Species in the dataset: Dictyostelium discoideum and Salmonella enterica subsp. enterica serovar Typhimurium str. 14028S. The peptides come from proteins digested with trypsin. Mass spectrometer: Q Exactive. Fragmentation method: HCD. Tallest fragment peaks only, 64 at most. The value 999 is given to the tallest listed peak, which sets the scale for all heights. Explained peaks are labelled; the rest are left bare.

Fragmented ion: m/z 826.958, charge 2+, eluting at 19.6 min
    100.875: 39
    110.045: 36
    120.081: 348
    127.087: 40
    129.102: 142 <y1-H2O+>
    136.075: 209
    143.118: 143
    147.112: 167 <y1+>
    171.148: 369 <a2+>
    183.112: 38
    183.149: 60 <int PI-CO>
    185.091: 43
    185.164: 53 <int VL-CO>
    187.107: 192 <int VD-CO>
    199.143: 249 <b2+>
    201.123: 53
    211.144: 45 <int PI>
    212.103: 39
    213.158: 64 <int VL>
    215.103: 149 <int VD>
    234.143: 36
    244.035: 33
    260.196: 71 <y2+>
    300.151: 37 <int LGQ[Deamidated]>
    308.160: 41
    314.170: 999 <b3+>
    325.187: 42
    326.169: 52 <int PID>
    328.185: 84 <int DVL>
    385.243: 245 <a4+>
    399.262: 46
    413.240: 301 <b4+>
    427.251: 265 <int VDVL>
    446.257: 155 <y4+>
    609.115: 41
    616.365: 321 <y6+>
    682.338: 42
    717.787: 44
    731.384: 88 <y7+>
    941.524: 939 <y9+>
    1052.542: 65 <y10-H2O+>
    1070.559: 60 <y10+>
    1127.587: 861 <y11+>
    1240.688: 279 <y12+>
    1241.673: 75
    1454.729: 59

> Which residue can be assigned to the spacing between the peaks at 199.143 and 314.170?
The separation is 115.027, consistent with aspartate (D) at residue mass 115.027.

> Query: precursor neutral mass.
It comes to 1651.901 Da, via (m/z − 1.00728) × 2.

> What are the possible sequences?
  VVDVLGQ[Deamidated]PIDGLGELK 99%

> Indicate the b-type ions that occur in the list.
b2, b3 and b4.